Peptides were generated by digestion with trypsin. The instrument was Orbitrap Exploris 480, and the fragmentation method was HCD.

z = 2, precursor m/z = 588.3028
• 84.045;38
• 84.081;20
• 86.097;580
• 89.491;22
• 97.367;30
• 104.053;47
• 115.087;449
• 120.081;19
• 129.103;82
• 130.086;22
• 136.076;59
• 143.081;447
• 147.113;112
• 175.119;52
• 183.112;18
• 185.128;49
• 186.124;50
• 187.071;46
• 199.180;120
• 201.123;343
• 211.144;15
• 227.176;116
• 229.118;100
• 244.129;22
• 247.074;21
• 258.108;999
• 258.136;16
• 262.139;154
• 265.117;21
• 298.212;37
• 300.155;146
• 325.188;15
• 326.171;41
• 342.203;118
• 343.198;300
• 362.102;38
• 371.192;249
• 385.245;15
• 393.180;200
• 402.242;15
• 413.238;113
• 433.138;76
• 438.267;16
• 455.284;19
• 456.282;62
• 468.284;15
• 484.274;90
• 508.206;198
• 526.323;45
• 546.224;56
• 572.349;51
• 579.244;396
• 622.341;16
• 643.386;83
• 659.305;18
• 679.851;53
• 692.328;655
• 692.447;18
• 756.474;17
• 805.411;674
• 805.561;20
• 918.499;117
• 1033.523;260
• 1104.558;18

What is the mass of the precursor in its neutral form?
Neutral mass = 2 × (m/z − 1.00728) = 1174.591 Da.

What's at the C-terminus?
K = lysine.

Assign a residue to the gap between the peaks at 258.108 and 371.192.
Delta = 113.084; match: leucine or isoleucine (L/I) (residue mass 113.084).

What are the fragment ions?
y(1) +K: 147.113
y(2) +D: 262.139
y(3) +M: 393.180
y(4) +D: 508.206
y(5) +A: 579.244
y(6) +L: 692.328
y(7) +L: 805.411
y(8) +I: 918.499
y(9) +D: 1033.523
y(10) +A: 1104.558
b(2) +AA: 143.081
b(3) +D: 258.108
b(4) +I: 371.192
b(5) +L: 484.274
y(1)-H2O: 129.103
y(1)-NH3: 130.086
y(2)-H2O: 244.129
a(2): 115.087
a(4): 343.198
a(5): 456.282
int. LA: 185.128
int. AD: 187.071
int. IL-CO: 199.180
int. DI-CO: 201.123
int. IL: 227.176
int. DI: 229.118
int. DM: 247.074
int. LLA: 298.212
int. ADI: 300.155
int. DIL: 342.203
int. DMD: 362.102
int. ADIL: 413.238
int. ADMD: 433.138
int. DILL: 455.284
immonium K-NH3: 84.081
immonium L/I: 86.097
immonium M: 104.053

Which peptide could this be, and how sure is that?
1. AADILLADMDK | firm

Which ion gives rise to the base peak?
Ion b(3) is the peak at m/z 258.108: the first 3 residues (AAD), charge 1+.

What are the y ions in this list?
y1, y2, y3, y4, y5, y6, y7, y8, y9 and y10.

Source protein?
Adenylosuccinate lyase (Pden_4463, A1BAI3), residues 112 to 122.